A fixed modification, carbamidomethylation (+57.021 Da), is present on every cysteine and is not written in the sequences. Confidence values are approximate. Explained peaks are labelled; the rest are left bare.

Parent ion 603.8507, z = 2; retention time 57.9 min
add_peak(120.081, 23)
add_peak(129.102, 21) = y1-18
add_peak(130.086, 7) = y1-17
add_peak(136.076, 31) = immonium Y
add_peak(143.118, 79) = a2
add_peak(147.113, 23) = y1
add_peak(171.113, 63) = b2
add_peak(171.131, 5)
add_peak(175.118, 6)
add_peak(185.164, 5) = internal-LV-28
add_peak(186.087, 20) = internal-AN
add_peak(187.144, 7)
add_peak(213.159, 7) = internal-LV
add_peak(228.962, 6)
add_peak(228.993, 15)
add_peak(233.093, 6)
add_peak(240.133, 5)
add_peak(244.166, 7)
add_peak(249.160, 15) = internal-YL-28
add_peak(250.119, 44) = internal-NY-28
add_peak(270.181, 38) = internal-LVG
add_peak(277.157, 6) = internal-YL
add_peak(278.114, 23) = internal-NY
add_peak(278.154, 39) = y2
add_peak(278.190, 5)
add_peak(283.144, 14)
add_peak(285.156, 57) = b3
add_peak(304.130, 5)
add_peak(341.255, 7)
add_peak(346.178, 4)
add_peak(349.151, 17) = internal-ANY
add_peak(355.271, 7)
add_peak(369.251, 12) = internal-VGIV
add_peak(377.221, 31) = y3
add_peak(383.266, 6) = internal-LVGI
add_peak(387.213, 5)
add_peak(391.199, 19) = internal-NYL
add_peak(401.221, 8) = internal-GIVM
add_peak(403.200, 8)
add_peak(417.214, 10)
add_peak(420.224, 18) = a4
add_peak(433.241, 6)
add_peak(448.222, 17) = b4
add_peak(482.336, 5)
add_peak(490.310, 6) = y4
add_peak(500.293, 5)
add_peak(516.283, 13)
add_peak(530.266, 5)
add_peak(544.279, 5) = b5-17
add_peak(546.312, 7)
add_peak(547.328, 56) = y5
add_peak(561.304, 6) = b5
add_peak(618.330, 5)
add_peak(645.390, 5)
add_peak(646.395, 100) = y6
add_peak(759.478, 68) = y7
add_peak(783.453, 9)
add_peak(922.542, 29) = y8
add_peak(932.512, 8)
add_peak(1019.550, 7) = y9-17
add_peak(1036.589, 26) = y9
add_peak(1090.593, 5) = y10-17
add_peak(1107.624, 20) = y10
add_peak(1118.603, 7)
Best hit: VANYLVGIVMK
Match confidence: 99%
Modified residues: none
Precursor mass error: +2.2 ppm
Share of listed intensity explained: 81%
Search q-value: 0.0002
Stretches of unproven order: none

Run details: Enzymatic digestion was performed using trypsin. MS/MS on Orbitrap Exploris 480, fragmentation by HCD.